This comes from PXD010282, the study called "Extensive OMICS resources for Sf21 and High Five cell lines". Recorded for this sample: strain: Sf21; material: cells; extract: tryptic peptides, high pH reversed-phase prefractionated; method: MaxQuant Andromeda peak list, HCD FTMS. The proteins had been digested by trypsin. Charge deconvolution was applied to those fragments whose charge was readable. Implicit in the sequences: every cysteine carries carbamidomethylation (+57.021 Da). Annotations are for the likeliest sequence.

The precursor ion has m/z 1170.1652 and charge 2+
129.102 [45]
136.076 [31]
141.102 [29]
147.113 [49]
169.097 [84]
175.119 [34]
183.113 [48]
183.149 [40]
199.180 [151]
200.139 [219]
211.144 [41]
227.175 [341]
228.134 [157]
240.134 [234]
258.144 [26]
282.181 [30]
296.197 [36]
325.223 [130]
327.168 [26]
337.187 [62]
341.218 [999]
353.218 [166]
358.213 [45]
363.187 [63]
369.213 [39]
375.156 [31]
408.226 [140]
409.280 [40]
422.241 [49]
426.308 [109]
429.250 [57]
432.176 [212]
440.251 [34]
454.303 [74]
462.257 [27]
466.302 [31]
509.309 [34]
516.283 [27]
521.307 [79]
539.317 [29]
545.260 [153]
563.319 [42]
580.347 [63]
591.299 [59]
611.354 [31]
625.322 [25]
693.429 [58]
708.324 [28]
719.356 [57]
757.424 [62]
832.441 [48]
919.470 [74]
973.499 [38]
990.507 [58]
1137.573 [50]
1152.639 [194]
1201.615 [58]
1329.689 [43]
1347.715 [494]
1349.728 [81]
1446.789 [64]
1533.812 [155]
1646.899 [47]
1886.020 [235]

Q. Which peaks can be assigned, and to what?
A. y1 (147.11), y5 (591.30), y6 (719.36), y7 (832.44), y8 (919.47), y9 (990.51), y10 (1137.57), y12 (1347.72), y13 (1446.79), y14 (1533.81), y15 (1646.90), y18 (1886.02), b2 (227.18), b3 (341.22), b4 (454.30), b7 (693.43), y1-H2O (129.10), a2 (199.18), a4 (426.31), int PA-CO (141.10), int PA (169.10), int IP-CO (183.15), int LN-CO (200.14), int IP (211.14), int LN (228.13), int PAA (240.13), int IPA (282.18), int IPAA (353.22), int PLF (358.21), int PLFA (429.25), int PAAIS (440.25), int PLFAS (516.28), int PAAISV (539.32)

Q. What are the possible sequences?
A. {"ILNIPAAISVPLFASLQSEIDK": "secure"}

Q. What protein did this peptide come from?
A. Protein BCCIP homolog (LOC118270656, A0A2H1X1Z7, Spodoptera frugiperda), residues 174 to 195.